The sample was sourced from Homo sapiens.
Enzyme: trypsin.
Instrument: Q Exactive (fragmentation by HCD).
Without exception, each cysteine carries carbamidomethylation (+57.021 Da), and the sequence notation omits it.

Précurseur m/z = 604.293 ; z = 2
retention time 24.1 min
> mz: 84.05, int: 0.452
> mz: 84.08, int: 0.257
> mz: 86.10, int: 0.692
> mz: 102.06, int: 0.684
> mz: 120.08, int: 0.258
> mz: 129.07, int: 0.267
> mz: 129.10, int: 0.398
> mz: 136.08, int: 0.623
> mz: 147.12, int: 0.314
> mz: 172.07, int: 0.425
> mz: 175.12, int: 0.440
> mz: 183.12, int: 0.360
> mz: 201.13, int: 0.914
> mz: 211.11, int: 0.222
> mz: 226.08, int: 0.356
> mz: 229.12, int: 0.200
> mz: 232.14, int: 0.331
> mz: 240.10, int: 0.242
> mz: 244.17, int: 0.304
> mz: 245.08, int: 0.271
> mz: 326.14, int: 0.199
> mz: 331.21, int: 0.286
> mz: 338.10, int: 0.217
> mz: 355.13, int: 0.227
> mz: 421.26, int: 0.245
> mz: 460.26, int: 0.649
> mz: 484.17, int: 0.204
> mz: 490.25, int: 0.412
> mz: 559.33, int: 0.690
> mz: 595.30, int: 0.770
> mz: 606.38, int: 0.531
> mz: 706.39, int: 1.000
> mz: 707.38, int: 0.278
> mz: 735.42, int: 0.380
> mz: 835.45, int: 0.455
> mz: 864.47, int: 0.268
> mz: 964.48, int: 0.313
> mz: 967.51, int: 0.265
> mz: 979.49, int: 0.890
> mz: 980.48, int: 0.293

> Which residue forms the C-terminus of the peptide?
Arginine, written R.

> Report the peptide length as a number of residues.
It contains 10 residues.

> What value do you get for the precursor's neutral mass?
1206.571 Da [(m/z − 1.00728) × 2].

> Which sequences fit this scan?
ENEEFVEVGR
Confidence: 99%

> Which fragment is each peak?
{"84.05": "imm(E-H2O)", "102.06": "a1", "120.08": "imm(F)", "175.12": "y1", "226.08": "b2-H2O", "232.14": "y2", "331.21": "y3", "355.13": "b3-H2O", "460.26": "y4", "484.17": "b4-H2O", "559.33": "y5", "706.39": "y6", "835.45": "y7", "964.48": "y8"}

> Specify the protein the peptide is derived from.
cAMP-dependent protein kinase type I-alpha regulatory subunit (PRKAR1A, P10644), residues 308 to 317.

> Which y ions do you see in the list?
y1, y2, y3, y4, y5, y6, y7 and y8.